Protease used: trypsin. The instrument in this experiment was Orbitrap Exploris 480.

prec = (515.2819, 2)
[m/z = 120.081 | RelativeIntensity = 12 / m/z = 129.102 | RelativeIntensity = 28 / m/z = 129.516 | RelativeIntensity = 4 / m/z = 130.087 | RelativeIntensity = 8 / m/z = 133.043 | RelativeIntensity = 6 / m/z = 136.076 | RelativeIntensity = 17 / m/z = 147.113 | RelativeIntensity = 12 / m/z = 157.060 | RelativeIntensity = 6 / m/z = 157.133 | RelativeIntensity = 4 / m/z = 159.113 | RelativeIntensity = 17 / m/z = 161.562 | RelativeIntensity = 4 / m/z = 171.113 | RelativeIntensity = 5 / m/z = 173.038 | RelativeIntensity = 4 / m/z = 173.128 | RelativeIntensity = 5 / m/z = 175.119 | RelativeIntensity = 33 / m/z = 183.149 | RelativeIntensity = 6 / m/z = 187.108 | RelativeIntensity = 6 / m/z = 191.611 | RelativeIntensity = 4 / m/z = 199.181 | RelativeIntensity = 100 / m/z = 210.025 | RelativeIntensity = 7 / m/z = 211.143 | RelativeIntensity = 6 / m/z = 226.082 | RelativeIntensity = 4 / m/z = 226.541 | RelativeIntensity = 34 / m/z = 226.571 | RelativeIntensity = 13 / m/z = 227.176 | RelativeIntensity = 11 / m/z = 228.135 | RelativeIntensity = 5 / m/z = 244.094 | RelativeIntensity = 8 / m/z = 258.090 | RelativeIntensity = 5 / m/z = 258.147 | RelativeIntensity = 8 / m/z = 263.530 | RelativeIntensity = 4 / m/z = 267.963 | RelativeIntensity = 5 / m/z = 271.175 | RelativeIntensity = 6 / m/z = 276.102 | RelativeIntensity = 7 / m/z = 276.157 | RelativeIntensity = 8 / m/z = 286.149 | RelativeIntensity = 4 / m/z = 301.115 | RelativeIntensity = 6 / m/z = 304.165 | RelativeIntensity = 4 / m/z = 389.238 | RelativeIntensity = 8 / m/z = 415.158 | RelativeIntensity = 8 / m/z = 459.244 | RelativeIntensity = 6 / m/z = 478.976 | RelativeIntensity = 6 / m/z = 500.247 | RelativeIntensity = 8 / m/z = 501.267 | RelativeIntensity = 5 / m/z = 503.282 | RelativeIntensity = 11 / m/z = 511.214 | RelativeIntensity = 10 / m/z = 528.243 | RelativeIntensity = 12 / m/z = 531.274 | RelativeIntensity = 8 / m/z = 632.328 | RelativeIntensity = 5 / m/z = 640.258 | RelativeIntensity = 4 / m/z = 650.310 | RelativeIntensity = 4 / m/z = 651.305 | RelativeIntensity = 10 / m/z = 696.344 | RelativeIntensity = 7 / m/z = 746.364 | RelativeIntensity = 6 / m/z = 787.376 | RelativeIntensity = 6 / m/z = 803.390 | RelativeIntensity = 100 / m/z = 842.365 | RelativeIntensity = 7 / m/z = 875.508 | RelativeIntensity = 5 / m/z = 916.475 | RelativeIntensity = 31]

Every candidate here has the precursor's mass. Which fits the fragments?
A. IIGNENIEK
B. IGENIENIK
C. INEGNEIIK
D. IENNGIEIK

A; IIGNENIEK. The matched b and y ions number 9 for A, 4 for B, 4 for C and 4 for D.

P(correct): 99%
Fragment annotation: 147.113 [y1] | 276.157 [y2] | 389.238 [y3] | 503.282 [y4] | 632.328 [y5] | 746.364 [y6] | 803.390 [y7] | 916.475 [y8] | 227.176 [b2] | 129.102 [y1-H2O] | 130.087 [y1-NH3] | 258.147 [y2-H2O] | 199.181 [a2] | 171.113 [IG internal] | 226.082 [NE-H2O internal] | 228.135 [NI internal] | 244.094 [NE internal] | 301.115 [GNE internal] | 415.158 [GNEN internal]